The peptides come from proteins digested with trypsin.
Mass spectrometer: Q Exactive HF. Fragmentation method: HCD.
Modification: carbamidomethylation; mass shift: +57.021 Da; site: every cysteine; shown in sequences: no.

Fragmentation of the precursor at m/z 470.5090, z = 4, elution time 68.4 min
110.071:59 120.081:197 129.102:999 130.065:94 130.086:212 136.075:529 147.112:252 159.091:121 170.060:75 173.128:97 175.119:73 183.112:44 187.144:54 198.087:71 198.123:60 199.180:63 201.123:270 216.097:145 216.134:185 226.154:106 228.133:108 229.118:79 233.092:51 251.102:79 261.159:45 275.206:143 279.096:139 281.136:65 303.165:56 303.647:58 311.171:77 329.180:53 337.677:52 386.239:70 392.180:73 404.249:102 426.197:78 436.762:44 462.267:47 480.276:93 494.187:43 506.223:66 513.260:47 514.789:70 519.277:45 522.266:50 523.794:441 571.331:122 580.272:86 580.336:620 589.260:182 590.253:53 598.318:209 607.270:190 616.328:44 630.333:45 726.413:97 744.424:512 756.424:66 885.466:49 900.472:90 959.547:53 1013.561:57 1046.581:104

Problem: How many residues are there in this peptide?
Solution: 16 residues.

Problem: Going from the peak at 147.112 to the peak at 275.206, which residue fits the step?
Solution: Gap of 128.094 observed, consistent with residue mass 128.095 for lysine (K).

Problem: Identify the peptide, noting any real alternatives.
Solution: YDLNTIISSKPKDEKK
Match confidence: almost certain

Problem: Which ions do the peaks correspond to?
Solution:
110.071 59 ?
120.081 197 ?
129.102 999 y1-H2O
130.065 94 ?
130.086 212 y1-NH3
136.075 529 Imm-Y
147.112 252 y1
159.091 121 ?
170.060 75 ?
173.128 97 int. IS-CO
175.119 73 ?
183.112 44 int. IS-H2O
187.144 54 ?
198.087 71 int. NT-H2O
198.123 60 int. SK-H2O
199.180 63 ?
201.123 270 int. IS
216.097 145 int. NT
216.134 185 int. SK
226.154 106 int. KP
228.133 108 int. LN
229.118 79 int. DL
233.092 51 ?
251.102 79 a2
261.159 45 ?
275.206 143 y2
279.096 139 b2
281.136 65 ?
303.165 56 int. SSK
303.647 58 ?
311.171 77 int. LNT-H2O
329.180 53 int. LNT
337.677 52 ?
386.239 70 y3-H2O
392.180 73 b3
404.249 102 y3
426.197 78 ?
436.762 44 y7²⁺
462.267 47 ?
480.276 93 y8²⁺
494.187 43 ?
506.223 66 b4
513.260 47 ?
514.789 70 y9-H2O²⁺
519.277 45 y4
522.266 50 ?
523.794 441 y9²⁺
571.331 122 y10-H2O²⁺
580.272 86 ?
580.336 620 y10²⁺
589.260 182 b5-H2O
590.253 53 ?
598.318 209 int. PKDEK
607.270 190 b5
616.328 44 ?
630.333 45 ?
726.413 97 y6-H2O
744.424 512 y6
756.424 66 ?
885.466 49 ?
900.472 90 ?
959.547 53 y8
1013.561 57 ?
1046.581 104 y9

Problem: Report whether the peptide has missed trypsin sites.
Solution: Cleavage did not occur after K12 and K15; the total is 2.

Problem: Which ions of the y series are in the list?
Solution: y1, y2, y3, y4, y6, y7, y8, y9 and y10.

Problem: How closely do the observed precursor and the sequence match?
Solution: The expected m/z is 470.5097, making the error -1.6 ppm.

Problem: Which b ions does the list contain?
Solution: b2, b3, b4 and b5.